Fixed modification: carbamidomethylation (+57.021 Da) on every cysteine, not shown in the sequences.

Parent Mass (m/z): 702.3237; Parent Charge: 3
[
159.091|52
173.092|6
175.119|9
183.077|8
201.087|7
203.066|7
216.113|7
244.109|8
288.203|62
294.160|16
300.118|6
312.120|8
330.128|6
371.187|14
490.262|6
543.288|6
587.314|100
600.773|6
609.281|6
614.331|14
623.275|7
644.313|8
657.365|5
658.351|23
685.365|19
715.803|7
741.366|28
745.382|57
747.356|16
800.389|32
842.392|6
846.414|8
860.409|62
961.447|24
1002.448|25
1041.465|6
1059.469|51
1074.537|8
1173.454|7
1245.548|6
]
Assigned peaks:
y1	175.12
y2	288.20
y4	490.26
y5	587.31
y5++	294.16
y6	658.35
y7	745.38
y8	860.41
b5	543.29
b6	614.33
b7	685.37
b8	800.39
b10	1002.45
b11	1059.47
b12	1245.55
b12++	623.28
y8-H2O	842.39
y11-H2O++	600.77
b11-H2O	1041.47
a7	657.37
DS internal	203.07
GW-CO internal	216.11
GW internal	244.11
PSD internal	300.12
immonium W	159.09
Interpretation: LRGESAADSDGWDSAPSDLR
Confidence in the match: 0.99
Mods: none; Molecular formula: C86H133N27O35; Calculated mass: 2103.9457 Da; Precursor error: +1.7 ppm; Explained intensity: 79%; Protein's organism: Homo sapiens; Order taken from the database: L1-S5, S9-D10, S17-D18

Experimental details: Origin (species): Homo sapiens. Conditions of this sample: strain: LoVo. Fragmentation method: HCD.